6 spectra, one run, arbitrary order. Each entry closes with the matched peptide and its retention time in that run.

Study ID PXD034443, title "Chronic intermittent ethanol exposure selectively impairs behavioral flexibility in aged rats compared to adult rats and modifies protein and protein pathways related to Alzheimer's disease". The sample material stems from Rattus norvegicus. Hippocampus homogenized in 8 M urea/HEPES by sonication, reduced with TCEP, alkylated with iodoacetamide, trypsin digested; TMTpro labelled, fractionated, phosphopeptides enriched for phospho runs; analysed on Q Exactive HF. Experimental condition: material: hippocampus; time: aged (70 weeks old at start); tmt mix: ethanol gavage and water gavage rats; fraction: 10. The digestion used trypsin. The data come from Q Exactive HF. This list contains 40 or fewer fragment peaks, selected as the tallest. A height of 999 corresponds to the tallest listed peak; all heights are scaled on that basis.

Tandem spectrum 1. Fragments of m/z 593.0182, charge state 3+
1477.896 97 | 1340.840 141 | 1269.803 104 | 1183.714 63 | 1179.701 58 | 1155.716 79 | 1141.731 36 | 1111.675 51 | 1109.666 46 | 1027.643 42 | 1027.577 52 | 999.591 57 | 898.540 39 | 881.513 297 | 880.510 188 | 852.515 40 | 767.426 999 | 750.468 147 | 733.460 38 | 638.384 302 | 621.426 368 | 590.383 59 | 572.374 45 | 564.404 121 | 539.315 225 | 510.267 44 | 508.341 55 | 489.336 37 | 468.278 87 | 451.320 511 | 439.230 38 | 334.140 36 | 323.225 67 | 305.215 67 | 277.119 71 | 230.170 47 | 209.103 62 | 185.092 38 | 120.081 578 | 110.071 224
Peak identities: 120.081 immonium F, 277.119 int(FE), 305.215 cleaved tag, 334.140 int(FEG), 451.320 y1, 468.278 b1, 539.315 b2, 564.404 y2, 621.426 y3, 638.384 b3, 750.468 y4, 767.426 b4, 852.515 a5, 880.510 b5, 1027.577 b6
Suggested sequence: [TMTpro]-YAVELFEGLK[TMTpro]
How sure: confident, 99%
Other possibilities: none in contention
RT: 91.7 min

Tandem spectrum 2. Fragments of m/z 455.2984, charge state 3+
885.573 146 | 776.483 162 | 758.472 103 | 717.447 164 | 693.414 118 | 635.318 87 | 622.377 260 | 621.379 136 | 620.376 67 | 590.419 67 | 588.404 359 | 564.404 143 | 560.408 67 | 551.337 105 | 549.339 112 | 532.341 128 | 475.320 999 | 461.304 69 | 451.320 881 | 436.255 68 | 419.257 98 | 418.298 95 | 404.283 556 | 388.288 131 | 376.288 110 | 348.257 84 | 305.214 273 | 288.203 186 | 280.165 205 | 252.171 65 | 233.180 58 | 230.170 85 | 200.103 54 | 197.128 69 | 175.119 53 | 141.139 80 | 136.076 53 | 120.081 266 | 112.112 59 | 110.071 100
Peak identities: 197.128 int(T[Dehydrated]L), 305.214 cleaved tag, 376.288 a1, 404.283 b1, 451.320 y1, 475.320 b2, 560.408 a3, 564.404 y2, 588.404 b3, 717.447 b4, 758.472 y4-18, 776.483 y4
Suggested sequence: [TMTpro]-VALET[Dehydrated]LK[TMTpro]
How sure: fairly confident, 90%
Other possibilities: none in contention
RT: 65.6 min

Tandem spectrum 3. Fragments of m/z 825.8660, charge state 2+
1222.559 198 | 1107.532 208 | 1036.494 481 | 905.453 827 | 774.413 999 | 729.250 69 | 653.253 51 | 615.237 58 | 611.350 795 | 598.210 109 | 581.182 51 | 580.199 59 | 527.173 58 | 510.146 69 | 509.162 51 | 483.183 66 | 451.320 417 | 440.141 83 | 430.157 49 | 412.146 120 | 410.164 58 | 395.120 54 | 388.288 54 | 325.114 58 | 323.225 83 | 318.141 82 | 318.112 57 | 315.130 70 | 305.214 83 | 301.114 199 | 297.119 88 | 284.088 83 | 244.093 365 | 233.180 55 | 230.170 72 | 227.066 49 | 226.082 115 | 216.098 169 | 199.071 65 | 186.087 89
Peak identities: 186.087 int(GQ), 216.098 a2, 226.082 b2-18, 227.066 b2-17, 244.093 b2, 284.088 b3-17, 297.119 int(EGQ-18), 301.114 b3, 305.214 cleaved tag, 315.130 int(EGQ), 318.112 int(DAM), 412.146 b4-17, 430.157 int(EGQD), 451.320 y1, 527.173 b5-17, 598.210 b6-17, 611.350 y2, 615.237 b6, 729.250 b7-17, 774.413 y3, 905.453 y4, 1036.494 y5, 1107.532 y6, 1222.559 y7
Suggested sequence: NEGQDAMMYC[Carbamidomethyl]K[TMTpro]
How sure: confident, 99%
Other possibilities: none in contention
RT: 40.6 min

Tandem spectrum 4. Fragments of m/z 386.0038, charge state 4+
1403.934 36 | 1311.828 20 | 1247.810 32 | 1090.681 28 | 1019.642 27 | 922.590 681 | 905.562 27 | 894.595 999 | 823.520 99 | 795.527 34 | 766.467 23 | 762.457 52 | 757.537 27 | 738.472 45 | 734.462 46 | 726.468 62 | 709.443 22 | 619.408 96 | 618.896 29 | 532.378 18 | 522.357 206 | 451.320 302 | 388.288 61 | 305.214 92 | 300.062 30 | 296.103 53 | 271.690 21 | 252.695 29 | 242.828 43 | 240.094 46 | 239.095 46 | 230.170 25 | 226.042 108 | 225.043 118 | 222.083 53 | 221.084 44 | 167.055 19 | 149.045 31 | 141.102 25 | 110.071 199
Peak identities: 110.071 immonium H, 242.828 b3^3+, 305.214 cleaved tag, 451.320 y1, 522.357 y2, 619.408 y3, 709.443 b3-17, 726.468 b3, 795.527 a4, 823.520 b4, 894.595 a5, 905.562 b5-17, 922.590 b5, 1019.642 b6, 1090.681 b7, 1403.934 y7
Suggested sequence: HK[TMTpro]RPVPAK[TMTpro]
How sure: confident, 99%
Other possibilities: none in contention
RT: 22.7 min

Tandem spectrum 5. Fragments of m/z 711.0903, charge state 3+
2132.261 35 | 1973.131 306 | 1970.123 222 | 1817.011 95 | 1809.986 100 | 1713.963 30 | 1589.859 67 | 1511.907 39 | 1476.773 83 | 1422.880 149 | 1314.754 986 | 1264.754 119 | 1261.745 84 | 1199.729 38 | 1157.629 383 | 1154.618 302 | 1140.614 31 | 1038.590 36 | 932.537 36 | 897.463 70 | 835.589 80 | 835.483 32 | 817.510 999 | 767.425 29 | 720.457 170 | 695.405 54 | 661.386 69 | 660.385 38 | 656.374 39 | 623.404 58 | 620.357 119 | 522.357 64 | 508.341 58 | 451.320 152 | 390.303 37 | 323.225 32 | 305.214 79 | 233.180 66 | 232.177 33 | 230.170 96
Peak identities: 305.214 cleaved tag, 390.303 a1, 451.320 y1, 522.357 y2, 620.357 b3, 623.404 y3, 695.405 int(DFK[TMTpro]), 720.457 y4, 767.425 b4, 817.510 y5, 932.537 y6, 1199.729 b5, 1314.754 b6, 1511.907 y8, 1713.963 y10
Suggested sequence: [TMTpro]-ISDFK[TMTpro]DPPTAK[TMTpro]
How sure: confident, 99%
Other possibilities: none in contention
RT: 56.4 min

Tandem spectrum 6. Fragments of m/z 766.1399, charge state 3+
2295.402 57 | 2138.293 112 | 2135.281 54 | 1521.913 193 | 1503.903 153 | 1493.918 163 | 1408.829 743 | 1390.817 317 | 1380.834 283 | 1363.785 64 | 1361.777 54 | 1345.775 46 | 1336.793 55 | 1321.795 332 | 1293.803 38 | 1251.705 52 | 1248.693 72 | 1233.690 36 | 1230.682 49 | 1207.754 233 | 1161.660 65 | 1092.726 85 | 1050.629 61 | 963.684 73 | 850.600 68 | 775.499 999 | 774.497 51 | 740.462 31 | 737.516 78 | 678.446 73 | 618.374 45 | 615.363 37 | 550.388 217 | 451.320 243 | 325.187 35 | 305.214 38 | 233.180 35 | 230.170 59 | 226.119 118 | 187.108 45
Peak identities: 226.119 int(PQ), 305.214 cleaved tag, 325.187 int(PQV), 451.320 y1, 550.388 y2, 678.446 y3, 737.516 b1, 775.499 y4, 850.600 b2, 963.684 b3, 1092.726 b4, 1207.754 b5, 1293.803 a6, 1321.795 b6, 1380.834 a7, 1390.817 b7-18, 1408.829 b7, 1493.918 a8, 1503.903 b8-18, 1521.913 b8
Suggested sequence: [TMTpro]-K[TMTpro]ILEDNSIPQVK[TMTpro]
How sure: confident, 99%
Other possibilities: none in contention
RT: 62.0 min